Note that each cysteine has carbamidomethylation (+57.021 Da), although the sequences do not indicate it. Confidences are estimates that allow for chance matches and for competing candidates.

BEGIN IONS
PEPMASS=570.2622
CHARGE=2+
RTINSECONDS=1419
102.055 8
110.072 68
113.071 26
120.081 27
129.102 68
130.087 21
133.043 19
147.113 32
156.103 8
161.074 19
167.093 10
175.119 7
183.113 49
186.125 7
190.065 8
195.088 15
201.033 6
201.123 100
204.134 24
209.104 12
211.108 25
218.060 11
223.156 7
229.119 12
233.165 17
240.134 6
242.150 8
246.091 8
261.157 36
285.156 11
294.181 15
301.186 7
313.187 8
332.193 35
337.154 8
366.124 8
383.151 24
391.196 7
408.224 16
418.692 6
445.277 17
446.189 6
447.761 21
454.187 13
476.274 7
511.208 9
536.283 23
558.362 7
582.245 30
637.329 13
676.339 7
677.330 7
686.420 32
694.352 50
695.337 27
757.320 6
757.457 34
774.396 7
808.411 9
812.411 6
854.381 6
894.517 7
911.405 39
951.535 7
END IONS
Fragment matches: 102.055: a1, 120.081: F immonium, 129.102: y1-H2O, 130.087: y1-NH3, 133.043: C(cam) immonium, 147.113: y1, 201.123: a2, 211.108: b2-H2O, 229.119: b2, 294.181: y2, 391.196: y3-NH3, 408.224: y3, 418.692: y8-H2O++, 536.283: y5, 637.329: y6, 676.339: y7-H2O, 677.330: y7-NH3, 694.352: y7, 854.381: y8, 911.405: y9
Ranked matches:
1. EVGCGTGANFK (prob. 0.99)
Mods: only the fixed ones
From protein: Thiol S-methyltransferase TMT1A (TMT1A, Q9H8H3)
Protein positions: 76-86
Organism: Homo sapiens
Order taken from the database: E1-V2, G7-A8

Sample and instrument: The sample is from Homo sapiens. Conditions of this sample: material: liver tissue; method: LC-MS/MS, Q Exactive HF. Fragmentation | HCD.